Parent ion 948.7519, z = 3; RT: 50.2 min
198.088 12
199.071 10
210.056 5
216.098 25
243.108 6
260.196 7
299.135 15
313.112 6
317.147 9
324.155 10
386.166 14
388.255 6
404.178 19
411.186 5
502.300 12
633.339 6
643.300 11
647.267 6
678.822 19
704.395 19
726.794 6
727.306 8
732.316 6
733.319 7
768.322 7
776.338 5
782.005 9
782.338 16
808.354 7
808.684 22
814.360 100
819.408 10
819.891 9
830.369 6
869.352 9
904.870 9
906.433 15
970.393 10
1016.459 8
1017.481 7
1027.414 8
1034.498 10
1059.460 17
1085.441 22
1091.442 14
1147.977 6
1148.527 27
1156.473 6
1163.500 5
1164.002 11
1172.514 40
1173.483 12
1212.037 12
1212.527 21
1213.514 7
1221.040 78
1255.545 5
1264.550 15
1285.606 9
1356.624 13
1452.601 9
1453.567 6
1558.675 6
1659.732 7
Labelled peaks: y2+ = 260.196 | y3+ = 388.255 | y4+ = 502.300 | y5+ = 633.339 | y7+ = 819.408 | y8+ = 906.433 | y9+ = 1034.498 | y10+ = 1148.527 | y11+ = 1285.606 | y11++ = 643.300 | y12+ = 1356.624 | y12++ = 678.822 | y14+ = 1558.675 | y15+ = 1659.732 | y15++ = 830.369 | y19++ = 1059.460 | y21++ = 1172.514 | y22++ = 1221.040 | y23++ = 1264.550 | b3+ = 317.147 | b4+ = 404.178 | b8+ = 814.360 | y9-NH3+ = 1017.481 | y21-H2O++ = 1163.500 | y21-NH3++ = 1164.002 | y22-H2O++ = 1212.037 | y22-NH3++ = 1212.527 | y23-H2O++ = 1255.545 | b3-H2O+ = 299.135 | b4-H2O+ = 386.166 | int. SQ-H2O = 198.088 | int. SQ = 216.098 | int. NQ = 243.108 | int. PPE = 324.155 | int. SPPE = 411.186
Proposed peptides:
- TSQSPPESNQETSDAHNQSDAMNQLK	almost certain
Modifications: none
Molecular formula: C112H178N36O49S
Calculated mass: 2843.2264 Da
Mass error: +2.6 ppm
Explained intensity: 68%
Backbone bonds with an ion: 17 of 25
From protein: Translational repressor ifet-1 (ifet-1, Q20898)
Location: 575-600

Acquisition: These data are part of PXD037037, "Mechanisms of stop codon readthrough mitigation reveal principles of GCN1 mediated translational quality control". Organisms in this study: Caenorhabditis elegans and Homo sapiens. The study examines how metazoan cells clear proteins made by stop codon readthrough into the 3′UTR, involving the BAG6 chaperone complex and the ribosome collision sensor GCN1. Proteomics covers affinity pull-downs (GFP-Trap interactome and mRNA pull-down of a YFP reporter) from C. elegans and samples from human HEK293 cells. The digesting enzyme was trypsin. Instrument: Q Exactive HF; fragmentation: HCD.